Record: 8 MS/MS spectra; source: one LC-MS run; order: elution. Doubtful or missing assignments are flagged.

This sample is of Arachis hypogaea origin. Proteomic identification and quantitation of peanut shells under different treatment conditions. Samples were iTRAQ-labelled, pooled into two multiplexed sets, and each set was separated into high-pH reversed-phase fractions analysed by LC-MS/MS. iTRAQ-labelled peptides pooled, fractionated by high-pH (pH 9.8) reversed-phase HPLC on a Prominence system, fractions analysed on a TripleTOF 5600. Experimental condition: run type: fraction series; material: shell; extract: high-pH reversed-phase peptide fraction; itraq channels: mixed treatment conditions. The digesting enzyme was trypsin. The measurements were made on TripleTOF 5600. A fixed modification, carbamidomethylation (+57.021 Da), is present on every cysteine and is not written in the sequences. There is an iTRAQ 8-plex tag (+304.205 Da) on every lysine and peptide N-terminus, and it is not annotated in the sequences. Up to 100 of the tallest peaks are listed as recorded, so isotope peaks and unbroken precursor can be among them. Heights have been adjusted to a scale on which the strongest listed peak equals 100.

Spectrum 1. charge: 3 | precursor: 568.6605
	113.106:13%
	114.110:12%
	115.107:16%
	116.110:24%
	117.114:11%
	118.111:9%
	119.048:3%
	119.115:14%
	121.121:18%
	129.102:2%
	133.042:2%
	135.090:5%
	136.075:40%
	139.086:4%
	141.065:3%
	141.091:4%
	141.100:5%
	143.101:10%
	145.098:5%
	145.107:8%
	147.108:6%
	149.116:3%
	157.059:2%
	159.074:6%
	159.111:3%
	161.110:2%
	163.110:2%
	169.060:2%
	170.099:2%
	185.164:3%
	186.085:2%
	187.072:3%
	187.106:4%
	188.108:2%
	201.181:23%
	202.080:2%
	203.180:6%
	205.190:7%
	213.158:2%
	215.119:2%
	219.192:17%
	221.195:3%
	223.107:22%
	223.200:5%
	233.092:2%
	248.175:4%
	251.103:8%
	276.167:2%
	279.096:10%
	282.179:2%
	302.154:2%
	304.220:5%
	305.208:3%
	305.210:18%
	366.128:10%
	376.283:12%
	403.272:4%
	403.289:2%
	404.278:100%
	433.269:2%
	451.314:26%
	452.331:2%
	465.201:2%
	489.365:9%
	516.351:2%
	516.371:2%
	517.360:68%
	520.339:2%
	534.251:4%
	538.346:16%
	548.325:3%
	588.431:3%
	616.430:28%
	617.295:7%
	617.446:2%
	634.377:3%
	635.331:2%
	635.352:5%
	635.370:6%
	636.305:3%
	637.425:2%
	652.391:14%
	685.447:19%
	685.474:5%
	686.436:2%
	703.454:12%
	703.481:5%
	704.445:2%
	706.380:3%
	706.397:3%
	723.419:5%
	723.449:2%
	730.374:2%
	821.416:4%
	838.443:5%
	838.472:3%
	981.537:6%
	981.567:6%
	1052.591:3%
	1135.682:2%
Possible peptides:
1. VLVSYDANSK: 0.99
Error: -6.9 ppm | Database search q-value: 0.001
Identified fragments: 113.106 = reporter ion, 114.110 = reporter ion, 115.107 = reporter ion, 116.110 = reporter ion, 117.114 = reporter ion, 118.111 = reporter ion, 119.115 = reporter ion, 121.121 = reporter ion, 136.075 = Y immonium, 159.074 = DA-CO internal, 159.111 = VS-CO internal, 185.164 = LV-CO internal, 186.085 = AN internal, 187.072 = DA internal, 187.106 = VS internal, 202.080 = NS internal, 213.158 = LV internal, 223.107 = SY-CO internal, 233.092 = SY-H2O internal, 251.103 = SY internal, 279.096 = YD internal, 305.210 = tag ion, 366.128 = SYD internal, 376.283 = a_1, 404.278 = b_1, 451.314 = y_1, 489.365 = a_2, 517.360 = b_2, 520.339 = y_2-H2O, 538.346 = y_2, 588.431 = a_3, 616.430 = b_3, 634.377 = y_3-H2O, 635.370 = y_3-NH3, 652.391 = y_3, 685.447 = b_4-H2O, 703.454 = b_4, 706.397 = y_4-NH3, 723.419 = y_4, 821.416 = y_5-NH3, 838.443 = y_5, 981.567 = b_6, 1052.591 = b_7

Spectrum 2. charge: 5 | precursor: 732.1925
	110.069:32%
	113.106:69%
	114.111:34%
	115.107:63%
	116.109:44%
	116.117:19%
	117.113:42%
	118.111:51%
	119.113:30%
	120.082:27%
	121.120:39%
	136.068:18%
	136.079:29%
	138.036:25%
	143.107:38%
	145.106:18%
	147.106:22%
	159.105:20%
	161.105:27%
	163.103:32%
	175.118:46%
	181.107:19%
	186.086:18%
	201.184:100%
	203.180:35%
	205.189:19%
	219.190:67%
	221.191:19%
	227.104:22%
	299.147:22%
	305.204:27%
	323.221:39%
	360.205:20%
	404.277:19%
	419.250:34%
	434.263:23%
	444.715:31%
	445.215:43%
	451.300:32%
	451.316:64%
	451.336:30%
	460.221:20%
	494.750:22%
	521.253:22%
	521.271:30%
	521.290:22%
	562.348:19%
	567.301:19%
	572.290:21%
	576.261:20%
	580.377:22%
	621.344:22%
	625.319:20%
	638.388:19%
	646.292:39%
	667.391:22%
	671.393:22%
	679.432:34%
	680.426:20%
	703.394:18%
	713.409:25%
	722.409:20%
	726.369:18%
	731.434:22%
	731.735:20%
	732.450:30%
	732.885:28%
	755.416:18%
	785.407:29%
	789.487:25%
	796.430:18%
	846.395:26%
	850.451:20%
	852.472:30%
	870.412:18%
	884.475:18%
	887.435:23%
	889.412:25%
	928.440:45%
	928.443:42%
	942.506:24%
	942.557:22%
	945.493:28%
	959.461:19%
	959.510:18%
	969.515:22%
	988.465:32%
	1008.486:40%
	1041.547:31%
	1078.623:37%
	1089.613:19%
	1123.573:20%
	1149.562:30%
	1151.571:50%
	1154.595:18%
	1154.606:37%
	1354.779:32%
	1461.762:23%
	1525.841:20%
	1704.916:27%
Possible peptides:
1. DFVGHGTHTLSTAGGNFVAGASVFAVGN(+0.98)GTAK: 0.15
2. DFVGHGTHTLSTAGGNFVAGASVFAVGNGTAK selected as M+1: 0.15
3. anything else: 0.70
The extra dalton could be deamidation or an isotope peak.
Identified fragments (first sequence): 110.069 = H immonium, 113.106 = reporter ion, 114.111 = reporter ion, 115.107 = reporter ion, 116.109 = reporter ion, 116.117 = reporter ion, 117.113 = reporter ion, 118.111 = reporter ion, 119.113 = reporter ion, 121.120 = reporter ion, 451.316 = y_1, 567.301 = b_2, 638.388 = a_3, 680.426 = y_4, 852.472 = y_6, 1041.547 = y_20-H2O 2+, 1151.571 = b_21 2+

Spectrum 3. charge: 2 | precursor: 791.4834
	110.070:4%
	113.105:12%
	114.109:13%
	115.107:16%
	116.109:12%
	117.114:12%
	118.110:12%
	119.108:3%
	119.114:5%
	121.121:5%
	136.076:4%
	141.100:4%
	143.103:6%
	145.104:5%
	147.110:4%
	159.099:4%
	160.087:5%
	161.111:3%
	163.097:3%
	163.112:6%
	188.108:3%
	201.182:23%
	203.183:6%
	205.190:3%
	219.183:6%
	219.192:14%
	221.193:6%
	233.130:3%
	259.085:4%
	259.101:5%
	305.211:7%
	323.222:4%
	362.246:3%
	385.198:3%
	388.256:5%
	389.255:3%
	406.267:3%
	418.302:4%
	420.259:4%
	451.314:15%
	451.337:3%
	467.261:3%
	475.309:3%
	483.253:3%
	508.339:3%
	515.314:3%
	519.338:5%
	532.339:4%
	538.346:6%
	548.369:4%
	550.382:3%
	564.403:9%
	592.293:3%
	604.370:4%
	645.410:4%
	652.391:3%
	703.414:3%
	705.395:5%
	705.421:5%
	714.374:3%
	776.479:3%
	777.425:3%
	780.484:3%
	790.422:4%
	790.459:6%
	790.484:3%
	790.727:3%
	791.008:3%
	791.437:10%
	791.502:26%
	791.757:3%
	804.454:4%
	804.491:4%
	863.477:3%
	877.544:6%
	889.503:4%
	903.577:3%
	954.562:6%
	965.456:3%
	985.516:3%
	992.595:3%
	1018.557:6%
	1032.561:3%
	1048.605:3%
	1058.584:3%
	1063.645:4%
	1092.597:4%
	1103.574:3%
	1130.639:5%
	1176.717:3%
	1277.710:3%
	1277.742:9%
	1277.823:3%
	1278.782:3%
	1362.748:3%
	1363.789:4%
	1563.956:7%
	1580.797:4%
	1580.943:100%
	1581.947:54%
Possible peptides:
1. TIADVVDLK: 0.90
Error: -4.8 ppm | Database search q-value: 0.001
Identified fragments: 113.105 = reporter ion, 114.109 = reporter ion, 115.107 = reporter ion, 116.109 = reporter ion, 117.114 = reporter ion, 118.110 = reporter ion, 119.108 = reporter ion, 119.114 = reporter ion, 121.121 = reporter ion, 305.211 = tag ion, 406.267 = b_1, 451.314 = y_1, 519.338 = b_2, 564.403 = y_2, 705.421 = b_4, 776.479 = a_5, 804.491 = b_5, 992.595 = y_6, 1018.557 = b_7, 1063.645 = y_7, 1176.717 = y_8

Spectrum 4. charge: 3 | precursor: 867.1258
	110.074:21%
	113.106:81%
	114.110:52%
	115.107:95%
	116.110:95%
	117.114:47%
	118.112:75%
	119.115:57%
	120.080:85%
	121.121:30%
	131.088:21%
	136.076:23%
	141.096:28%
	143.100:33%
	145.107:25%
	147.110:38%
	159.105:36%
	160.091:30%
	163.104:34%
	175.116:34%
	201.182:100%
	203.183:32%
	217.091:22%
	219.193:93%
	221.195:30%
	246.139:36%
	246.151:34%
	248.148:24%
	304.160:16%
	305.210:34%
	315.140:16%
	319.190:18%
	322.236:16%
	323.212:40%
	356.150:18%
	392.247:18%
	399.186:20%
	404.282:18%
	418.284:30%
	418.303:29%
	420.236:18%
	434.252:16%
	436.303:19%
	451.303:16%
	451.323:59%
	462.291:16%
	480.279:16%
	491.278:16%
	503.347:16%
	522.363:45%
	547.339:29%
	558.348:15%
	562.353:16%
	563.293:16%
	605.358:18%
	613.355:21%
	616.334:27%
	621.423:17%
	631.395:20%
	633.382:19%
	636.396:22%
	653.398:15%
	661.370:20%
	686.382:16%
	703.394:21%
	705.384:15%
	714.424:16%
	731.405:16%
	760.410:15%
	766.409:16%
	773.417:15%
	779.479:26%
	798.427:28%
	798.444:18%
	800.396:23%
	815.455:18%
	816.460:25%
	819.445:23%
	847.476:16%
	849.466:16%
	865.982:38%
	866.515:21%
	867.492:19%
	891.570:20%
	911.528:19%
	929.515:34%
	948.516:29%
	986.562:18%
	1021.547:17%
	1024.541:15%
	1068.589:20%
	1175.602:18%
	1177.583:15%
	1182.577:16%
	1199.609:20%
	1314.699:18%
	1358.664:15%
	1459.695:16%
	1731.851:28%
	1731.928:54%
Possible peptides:
1. SHSLSIIPTCSYVSETFLPR selected as M+1: 0.60
2. anything else: 0.40
Identified fragments: 110.074 = H immonium, 113.106 = reporter ion, 114.110 = reporter ion, 115.107 = reporter ion, 116.110 = reporter ion, 117.114 = reporter ion, 118.112 = reporter ion, 119.115 = reporter ion, 121.121 = reporter ion, 136.076 = Y immonium, 175.116 = y_1, 392.247 = b_1, 616.334 = b_3, 633.382 = y_5, 798.444 = b_5-H2O, 816.460 = b_5, 849.466 = y_7, 911.528 = b_6-H2O, 948.516 = y_8, 1358.664 = y_11, 1459.695 = y_12, 1731.928 = b_13-H2O

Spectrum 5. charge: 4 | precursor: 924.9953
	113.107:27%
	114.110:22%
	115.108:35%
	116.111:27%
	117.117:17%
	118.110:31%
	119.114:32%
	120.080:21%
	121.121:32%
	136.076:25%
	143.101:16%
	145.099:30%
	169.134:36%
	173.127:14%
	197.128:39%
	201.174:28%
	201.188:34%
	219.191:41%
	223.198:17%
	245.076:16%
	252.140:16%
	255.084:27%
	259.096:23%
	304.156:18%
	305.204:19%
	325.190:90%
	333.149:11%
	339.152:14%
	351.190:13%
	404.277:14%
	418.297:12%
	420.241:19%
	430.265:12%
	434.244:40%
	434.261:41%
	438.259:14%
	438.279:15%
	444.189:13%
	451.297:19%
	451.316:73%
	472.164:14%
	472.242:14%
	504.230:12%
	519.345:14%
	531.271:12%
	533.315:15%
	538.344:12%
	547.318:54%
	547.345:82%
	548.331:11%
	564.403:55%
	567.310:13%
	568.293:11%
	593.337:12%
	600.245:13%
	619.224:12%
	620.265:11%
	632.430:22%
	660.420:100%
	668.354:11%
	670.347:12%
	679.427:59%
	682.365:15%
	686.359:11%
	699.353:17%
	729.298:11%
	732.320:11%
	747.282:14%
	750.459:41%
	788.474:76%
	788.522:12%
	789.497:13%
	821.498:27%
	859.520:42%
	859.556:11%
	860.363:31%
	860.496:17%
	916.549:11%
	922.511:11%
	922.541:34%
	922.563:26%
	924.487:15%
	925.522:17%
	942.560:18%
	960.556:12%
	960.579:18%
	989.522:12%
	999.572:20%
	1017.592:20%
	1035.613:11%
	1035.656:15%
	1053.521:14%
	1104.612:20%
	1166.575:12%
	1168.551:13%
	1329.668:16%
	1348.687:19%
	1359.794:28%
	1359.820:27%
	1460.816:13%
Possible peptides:
1. ELIQATGSSSSLQNSTADEIPVQITAADLK selected as M+1: 0.45
2. ELIQATGSSSSLQN(+0.98)STADEIPVQITAADLK: 0.35
3. ELIQATGSSSSLQ(+0.98)NSTADEIPVQITAADLK: 0.10
4. ELIQATGSSSSLQNSTADEIPVQ(+0.98)ITAADLK: 0.05
The extra dalton could be deamidation or an isotope peak.
Identified fragments (first sequence): 113.107 = reporter ion, 114.110 = reporter ion, 115.108 = reporter ion, 116.111 = reporter ion, 117.117 = reporter ion, 118.110 = reporter ion, 119.114 = reporter ion, 121.121 = reporter ion, 434.261 = b_1, 451.316 = y_1, 519.345 = a_2, 547.345 = b_2, 564.403 = y_2, 632.430 = a_3, 660.420 = b_3, 679.427 = y_3, 750.459 = y_4, 788.474 = b_4, 821.498 = y_5, 859.520 = b_5, 922.541 = y_6, 942.560 = b_6-H2O, 960.556 = b_6, 999.572 = b_7-H2O, 1017.592 = b_7, 1035.613 = y_7, 1104.612 = b_8, 1348.687 = b_11-NH3, 1359.820 = y_10, 1460.816 = b_12-H2O

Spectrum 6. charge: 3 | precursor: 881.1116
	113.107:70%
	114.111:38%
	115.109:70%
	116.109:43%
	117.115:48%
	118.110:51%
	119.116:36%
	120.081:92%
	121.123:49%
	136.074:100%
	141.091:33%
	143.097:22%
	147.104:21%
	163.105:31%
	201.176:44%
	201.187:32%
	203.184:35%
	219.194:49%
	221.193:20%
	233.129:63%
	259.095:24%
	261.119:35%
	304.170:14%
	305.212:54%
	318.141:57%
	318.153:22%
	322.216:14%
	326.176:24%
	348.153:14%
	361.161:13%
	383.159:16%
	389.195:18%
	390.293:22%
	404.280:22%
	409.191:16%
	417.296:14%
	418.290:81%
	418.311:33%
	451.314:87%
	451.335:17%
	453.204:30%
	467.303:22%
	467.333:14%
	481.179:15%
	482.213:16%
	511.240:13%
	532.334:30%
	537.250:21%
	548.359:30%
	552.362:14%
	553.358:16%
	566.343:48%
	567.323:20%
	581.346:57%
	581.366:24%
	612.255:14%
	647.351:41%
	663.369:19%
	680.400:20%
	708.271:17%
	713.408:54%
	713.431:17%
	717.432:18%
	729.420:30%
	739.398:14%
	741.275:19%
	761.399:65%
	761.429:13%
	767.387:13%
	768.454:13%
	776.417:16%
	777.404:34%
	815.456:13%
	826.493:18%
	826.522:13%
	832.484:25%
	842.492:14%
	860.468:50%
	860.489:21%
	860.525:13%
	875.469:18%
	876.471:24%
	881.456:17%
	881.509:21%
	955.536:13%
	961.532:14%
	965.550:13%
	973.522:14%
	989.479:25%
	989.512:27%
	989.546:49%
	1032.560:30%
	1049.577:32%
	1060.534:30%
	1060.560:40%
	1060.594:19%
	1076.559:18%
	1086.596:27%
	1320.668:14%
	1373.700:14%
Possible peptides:
1. INEN(+0.98)VEAPYGFM(+15.99)ELFDK: 0.95
Error: -4.3 ppm | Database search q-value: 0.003
Identified fragments: 113.107 = reporter ion, 114.111 = reporter ion, 115.109 = reporter ion, 116.109 = reporter ion, 117.115 = reporter ion, 118.110 = reporter ion, 119.116 = reporter ion, 136.074 = Y immonium, 305.212 = tag ion, 390.293 = a_1, 418.290 = b_1, 451.314 = y_1, 532.334 = b_2, 566.343 = y_2, 713.408 = y_3, 826.493 = y_4, 875.469 = b_5, 955.536 = y_5

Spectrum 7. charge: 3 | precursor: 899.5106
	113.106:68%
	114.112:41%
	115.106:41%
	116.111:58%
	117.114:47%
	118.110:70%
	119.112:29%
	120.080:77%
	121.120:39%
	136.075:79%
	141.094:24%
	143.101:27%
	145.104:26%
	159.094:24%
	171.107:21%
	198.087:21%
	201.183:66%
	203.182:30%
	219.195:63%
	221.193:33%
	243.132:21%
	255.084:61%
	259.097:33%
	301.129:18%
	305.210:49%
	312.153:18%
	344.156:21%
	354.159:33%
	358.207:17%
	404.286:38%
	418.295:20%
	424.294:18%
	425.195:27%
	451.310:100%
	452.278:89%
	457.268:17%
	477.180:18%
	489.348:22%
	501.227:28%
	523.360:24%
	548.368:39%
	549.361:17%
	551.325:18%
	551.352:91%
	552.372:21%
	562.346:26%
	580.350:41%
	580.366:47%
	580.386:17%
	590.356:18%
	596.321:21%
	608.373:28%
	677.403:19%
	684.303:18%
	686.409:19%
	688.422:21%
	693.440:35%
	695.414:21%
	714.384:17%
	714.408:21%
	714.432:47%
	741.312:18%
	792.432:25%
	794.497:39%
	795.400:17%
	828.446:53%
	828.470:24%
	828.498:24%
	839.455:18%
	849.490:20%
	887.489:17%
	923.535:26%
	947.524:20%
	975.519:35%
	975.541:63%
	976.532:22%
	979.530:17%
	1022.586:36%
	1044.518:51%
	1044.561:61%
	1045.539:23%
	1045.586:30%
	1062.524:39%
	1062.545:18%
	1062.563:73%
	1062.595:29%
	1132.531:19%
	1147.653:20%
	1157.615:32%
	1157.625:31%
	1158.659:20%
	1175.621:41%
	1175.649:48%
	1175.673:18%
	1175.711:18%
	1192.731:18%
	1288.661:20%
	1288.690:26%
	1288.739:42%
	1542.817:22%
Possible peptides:
1. FVYNFSIIGGTGLVETLEK selected as M+1: 0.99
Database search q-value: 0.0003
Identified fragments: 113.106 = reporter ion, 114.112 = reporter ion, 115.106 = reporter ion, 116.111 = reporter ion, 117.114 = reporter ion, 118.110 = reporter ion, 119.112 = reporter ion, 121.120 = reporter ion, 136.075 = Y immonium, 305.210 = tag ion, 424.294 = a_1, 451.310 = y_1, 452.278 = b_1, 523.360 = a_2, 551.352 = b_2, 562.346 = y_2-H2O, 580.366 = y_2, 686.409 = a_3, 693.440 = y_3, 714.408 = b_3, 794.497 = y_4, 828.446 = b_4, 923.535 = y_5, 947.524 = a_5, 975.519 = b_5, 1022.586 = y_6, 1044.561 = b_6-H2O, 1045.539 = b_6-NH3, 1062.563 = b_6, 1147.653 = a_7, 1157.625 = b_7-H2O, 1175.649 = b_7, 1175.673 = y_8-NH3, 1192.731 = y_8, 1288.739 = b_8, 1542.817 = b_12-H2O

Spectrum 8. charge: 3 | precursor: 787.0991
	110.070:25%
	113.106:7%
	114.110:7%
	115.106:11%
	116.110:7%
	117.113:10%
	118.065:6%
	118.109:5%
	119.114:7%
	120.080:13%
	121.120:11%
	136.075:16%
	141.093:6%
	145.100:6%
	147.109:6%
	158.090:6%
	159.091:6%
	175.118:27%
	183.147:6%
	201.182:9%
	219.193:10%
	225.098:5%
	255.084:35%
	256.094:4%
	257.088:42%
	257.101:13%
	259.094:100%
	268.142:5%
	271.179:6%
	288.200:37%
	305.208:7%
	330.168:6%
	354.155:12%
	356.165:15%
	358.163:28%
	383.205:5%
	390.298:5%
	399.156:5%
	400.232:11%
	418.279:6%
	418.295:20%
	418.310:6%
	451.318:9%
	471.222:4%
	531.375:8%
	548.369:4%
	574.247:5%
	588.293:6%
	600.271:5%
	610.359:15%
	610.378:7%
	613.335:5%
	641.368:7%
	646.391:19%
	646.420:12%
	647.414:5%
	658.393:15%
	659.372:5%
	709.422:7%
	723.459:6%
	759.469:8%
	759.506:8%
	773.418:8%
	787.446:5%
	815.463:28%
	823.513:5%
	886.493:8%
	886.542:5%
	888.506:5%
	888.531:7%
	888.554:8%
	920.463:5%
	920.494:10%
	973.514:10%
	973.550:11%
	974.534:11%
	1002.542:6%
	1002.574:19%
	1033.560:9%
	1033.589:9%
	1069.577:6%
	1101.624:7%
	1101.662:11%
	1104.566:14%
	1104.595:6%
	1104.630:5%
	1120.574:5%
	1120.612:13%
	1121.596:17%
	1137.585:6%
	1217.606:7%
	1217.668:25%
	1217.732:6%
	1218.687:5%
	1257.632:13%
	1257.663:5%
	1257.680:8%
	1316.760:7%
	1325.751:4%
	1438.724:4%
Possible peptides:
1. LLDLENVHSLFDELIQR selected as M+1: 0.98
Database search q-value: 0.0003
Identified fragments: 110.070 = H immonium, 113.106 = reporter ion, 114.110 = reporter ion, 115.106 = reporter ion, 116.110 = reporter ion, 117.113 = reporter ion, 118.109 = reporter ion, 119.114 = reporter ion, 121.120 = reporter ion, 158.090 = y_1-NH3, 175.118 = y_1, 358.163 = DLE internal, 390.298 = a_1, 418.295 = b_1, 531.375 = b_2, 641.368 = y_5-NH3, 646.420 = b_3, 658.393 = y_5, 759.506 = b_4, 773.418 = y_6, 888.531 = b_5, 920.494 = y_7, 1002.574 = b_6, 1033.560 = y_8, 1101.662 = b_7, 1120.612 = y_9, 1257.663 = y_10, 1325.751 = b_9